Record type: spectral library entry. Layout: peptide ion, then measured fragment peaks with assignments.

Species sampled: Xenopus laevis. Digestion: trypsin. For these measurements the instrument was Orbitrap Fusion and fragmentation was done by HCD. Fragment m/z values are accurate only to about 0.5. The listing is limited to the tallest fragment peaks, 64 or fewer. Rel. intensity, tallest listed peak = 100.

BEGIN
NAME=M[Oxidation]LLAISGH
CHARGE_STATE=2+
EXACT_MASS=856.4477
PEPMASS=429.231
peak,Peak m/z,Abund %,Annotation
1,129.10,19,
2,130.06,14,
3,155.09,21,
4,156.02,100,y(1)
5,157.03,15,
6,169.11,61,
7,213.13,54,y(2)
8,233.14,100,a(2)
9,240.11,22,
10,261.13,28,b(2)
11,282.18,20,
12,283.13,20,
13,300.09,80,y(3)
14,301.10,31,
15,310.18,27,
16,340.99,29,
17,358.87,56,
18,360.89,26,
19,411.21,19,
20,412.20,21,
21,413.15,21,y(4)
22,484.19,36,y(5)
23,551.30,3,
24,552.21,2,
25,565.30,2,
26,579.24,3,y(6)-18
27,597.28,22,y(6)
28,598.33,11,y(6) isotope
29,607.28,3,
30,608.31,2,
31,610.41,2,
32,620.33,1,
33,626.42,3,
34,627.27,6,b(6)-18
35,702.49,2,
36,710.38,2,
37,711.28,2,
38,720.32,8,
39,721.35,5,
40,738.34,2,
41,814.45,1,
42,828.41,1,
END
Probability correct: 99%

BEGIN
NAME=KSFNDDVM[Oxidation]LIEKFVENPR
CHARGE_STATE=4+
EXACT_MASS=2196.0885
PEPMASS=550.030
peak,Peak m/z,Abund %,Annotation
1,120.25,18,
2,129.13,90,
3,147.10,26,
4,169.10,15,
5,175.10,13,y(1)
6,199.15,30,
7,201.15,23,
8,219.20,16,
9,233.19,23,
10,240.08,26,
11,258.12,16,y(4)^2
12,272.09,25,y(2)
13,343.30,13,
14,356.11,13,
15,369.08,17,y(3)-17
16,374.18,12,
17,386.22,45,y(3)
18,387.11,18,
19,443.31,21,
20,445.16,31,y(7)^2
21,446.14,14,
22,477.08,22,b(8)^2 or b(4)
23,491.95,11,
24,497.20,17,y(4)-18
25,509.81,33,y(8)^2
26,515.20,66,y(4)
27,533.95,37,b(9)^2
28,566.34,30,y(9)^2
29,592.14,28,b(5)
30,607.25,28,
31,614.26,68,y(5)
32,622.64,58,y(10)^2
33,628.04,30,
34,664.52,28,
35,696.56,39,y(11)^2
36,707.20,78,b(6)
37,708.27,23,b(6) isotope
38,714.04,23,
39,737.85,29,
40,761.34,100,y(6)
41,762.29,30,y(6) isotope
42,806.42,54,b(7)
43,816.48,18,
44,827.64,19,
45,828.59,20,
46,829.44,19,
47,889.44,27,y(7)
48,926.74,7,
49,927.53,13,
50,928.45,13,
51,932.52,8,
52,953.26,18,b(8)
53,954.45,7,
54,1001.54,5,y(8)-17
55,1003.46,11,b(17)-17^2 or b(17)-18^2
56,1018.46,42,y(8)
57,1019.55,15,y(8) isotope
58,1020.56,8,
59,1067.52,5,
60,1109.69,6,
61,1131.49,19,y(9)
62,1132.63,6,y(9) isotope
63,1244.66,6,y(10)
64,1255.84,4,
END
Probability correct: 99%

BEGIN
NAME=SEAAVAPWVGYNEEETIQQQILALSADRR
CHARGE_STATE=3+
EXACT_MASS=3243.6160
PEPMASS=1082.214
peak,Peak m/z,Abund %,Annotation
1,136.13,4,imm. Y
2,175.09,4,y(1)
3,197.09,3,
4,217.16,6,b(2)
5,242.11,4,
6,256.22,3,
7,284.14,3,
8,287.99,17,b(3)
9,288.87,4,
10,301.16,4,
11,331.23,7,y(2)
12,341.14,9,b(4)-18
13,359.18,20,b(4)
14,360.17,4,b(4) isotope
15,369.15,3,
16,412.23,5,
17,413.25,5,
18,430.22,8,a(5)
19,431.13,4,
20,440.26,5,b(5)-18
21,458.14,4,b(5)
22,511.10,4,
23,527.89,3,
24,569.23,3,
25,635.75,4,
26,717.21,3,
27,730.17,5,
28,756.70,3,
29,770.05,3,
30,775.65,3,
31,807.31,3,
32,906.32,11,y(23)^3
33,910.70,3,
34,918.04,4,
35,925.57,3,
36,929.97,5,
37,936.18,7,y(16)^2
38,1012.46,3,
39,1017.68,4,
40,1050.10,4,
41,1057.75,6,y(18)^2
42,1110.65,3,
43,1123.36,5,
44,1139.21,5,y(19)^2
45,1155.55,5,
46,1167.82,34,y(20)^2
47,1168.52,19,
48,1211.68,3,
49,1217.31,12,y(21)^2
50,1218.16,7,
51,1220.22,4,b(22)-18^2
52,1265.21,3,
53,1294.39,3,
54,1310.59,7,
55,1350.35,15,
56,1358.99,100,y(23)^2
57,1359.68,59,
58,1394.73,68,
59,1395.73,9,
60,1400.52,3,
61,1406.86,3,
62,1443.50,4,
63,1444.31,13,
64,1445.03,4,
END
Probability correct: 99%

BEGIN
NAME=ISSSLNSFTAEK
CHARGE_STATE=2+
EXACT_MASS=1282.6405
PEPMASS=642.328
peak,Peak m/z,Abund %,Annotation
1,129.06,72,y(1)-18
2,130.01,38,
3,136.08,82,
4,147.06,58,y(1)
5,173.16,95,a(2)
6,175.13,32,
7,201.15,72,b(2)
8,233.17,49,
9,244.09,38,
10,265.17,52,
11,270.10,41,b(3)-18
12,293.11,32,
13,319.23,22,
14,339.11,17,
15,347.19,24,y(3)
16,357.11,20,b(4)-18
17,358.07,14,
18,364.25,14,
19,430.50,19,
20,432.28,28,
21,448.26,39,y(4)
22,470.27,15,b(5)-18
23,486.12,15,
24,487.86,24,
25,549.38,23,
26,559.46,18,
27,565.34,26,
28,577.23,19,y(5)-18
29,578.24,17,
30,595.22,22,y(5)
31,624.28,24,
32,634.19,28,
33,682.27,45,y(6)
34,693.35,34,
35,701.25,17,
36,703.19,37,
37,767.01,24,
38,796.33,100,y(7)
39,797.26,37,y(7) isotope
40,798.31,15,
41,806.40,22,
42,807.37,20,
43,822.50,16,
44,831.68,66,
45,832.53,49,
46,890.63,15,
47,909.39,45,y(8)
48,910.36,27,y(8) isotope
49,991.50,60,
50,992.47,29,
51,996.45,37,y(9)
52,997.46,29,y(9) isotope
53,1001.47,20,
54,1007.46,13,
55,1023.54,24,
56,1082.84,10,
57,1083.51,98,y(10)
58,1084.57,68,y(10) isotope
59,1120.60,11,
60,1135.55,12,
61,1152.61,15,
62,1153.55,12,
63,1170.52,98,y(11)
64,1171.49,78,y(11) isotope
END
Probability correct: 99%

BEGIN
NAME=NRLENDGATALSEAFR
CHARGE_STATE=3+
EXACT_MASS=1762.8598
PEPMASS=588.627
peak,Peak m/z,Abund %,Annotation
1,129.14,12,
2,136.05,13,b(2)^2
3,167.03,14,
4,173.10,20,
5,175.13,20,y(1)
6,185.05,20,
7,201.11,10,
8,233.12,13,
9,234.12,15,
10,243.24,8,
11,261.16,9,
12,271.12,9,b(2)
13,305.28,9,y(5)^2 or b(5)-18^2
14,314.23,7,b(5)^2
15,358.20,6,
16,371.90,14,b(6)^2
17,391.47,11,
18,393.18,25,y(3)
19,468.31,10,
20,477.32,30,b(9)-18^2
21,486.30,12,b(9)^2
22,489.95,13,
23,497.29,9,
24,498.90,39,
25,513.00,31,
26,522.18,21,y(4)
27,523.10,11,
28,582.86,17,p-18^3
29,609.25,100,y(5)
30,610.26,28,
31,619.34,7,
32,627.29,10,b(5)
33,628.26,10,
34,697.29,15,
35,722.31,60,y(6)
36,723.26,25,y(6) isotope
37,742.34,18,b(6)
38,793.35,38,y(7)
39,794.31,14,y(7) isotope
40,799.30,31,b(7)
41,800.25,13,b(7) isotope
42,842.45,20,
43,843.37,9,
44,870.37,39,b(8)
45,871.34,16,b(8) isotope
46,894.46,25,y(8)
47,915.35,12,
48,916.34,13,
49,953.38,14,b(9)-18
50,954.51,9,b(9)-18 isotope
51,971.44,14,b(9)
52,972.41,7,b(9) isotope
53,1014.48,6,a(10)
54,1015.36,5,
55,1024.47,4,b(10)-18
56,1025.47,4,b(10)-18 isotope
57,1042.53,19,b(10)
58,1043.51,11,b(10) isotope
59,1111.53,2,
60,1119.30,2,
61,1129.44,2,
62,1155.46,2,b(11)
63,1225.84,1,
64,1267.30,1,
END
Probability correct: 99%